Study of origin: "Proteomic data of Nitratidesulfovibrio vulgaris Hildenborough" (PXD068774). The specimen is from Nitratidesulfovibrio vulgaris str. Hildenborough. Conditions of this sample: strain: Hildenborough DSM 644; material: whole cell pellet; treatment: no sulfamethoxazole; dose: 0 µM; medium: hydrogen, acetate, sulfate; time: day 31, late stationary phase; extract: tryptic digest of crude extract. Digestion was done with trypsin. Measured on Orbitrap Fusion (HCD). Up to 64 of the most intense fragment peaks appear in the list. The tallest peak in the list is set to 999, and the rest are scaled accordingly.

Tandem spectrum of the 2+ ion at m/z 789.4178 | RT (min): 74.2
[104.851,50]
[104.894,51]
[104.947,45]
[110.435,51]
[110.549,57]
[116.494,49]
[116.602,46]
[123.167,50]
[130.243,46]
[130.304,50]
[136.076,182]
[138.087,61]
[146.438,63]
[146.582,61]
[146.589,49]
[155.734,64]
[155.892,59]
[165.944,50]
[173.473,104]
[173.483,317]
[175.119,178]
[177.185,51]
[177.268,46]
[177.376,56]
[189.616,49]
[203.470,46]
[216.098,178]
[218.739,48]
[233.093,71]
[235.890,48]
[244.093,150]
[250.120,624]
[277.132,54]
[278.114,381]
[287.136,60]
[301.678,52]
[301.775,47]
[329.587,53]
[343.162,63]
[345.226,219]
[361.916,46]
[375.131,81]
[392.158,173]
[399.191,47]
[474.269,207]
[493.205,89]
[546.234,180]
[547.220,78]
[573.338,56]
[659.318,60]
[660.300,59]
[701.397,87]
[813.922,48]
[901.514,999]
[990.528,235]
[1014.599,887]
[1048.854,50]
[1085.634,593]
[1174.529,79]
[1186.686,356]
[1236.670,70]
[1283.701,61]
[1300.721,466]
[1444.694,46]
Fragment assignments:
175.119 y1 +R
345.226 y3 +GI
474.269 y4 +E
573.338 y5 +V
701.397 y6 +Q
901.514 y8 +IS
1014.599 y9 +L
1085.634 y10 +A
1186.686 y11 +T
1300.721 y12 +N
278.114 b2 +NY
392.158 b3 +N
493.205 b4 +T
1283.701 y12-NH3
375.131 b3-NH3
546.234 b5-H2O
547.220 b5-NH3
659.318 b6-H2O
660.300 b6-NH3
250.120 a2
216.098 internal NT
287.136 internal NTA
136.076 Imm-Y
Possible peptides: {"NYNTALISQVEGIR": 0.99}
Modified residues: none; Elemental formula: C68H112N20O23; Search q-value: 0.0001; Observed mass: 1576.821 Da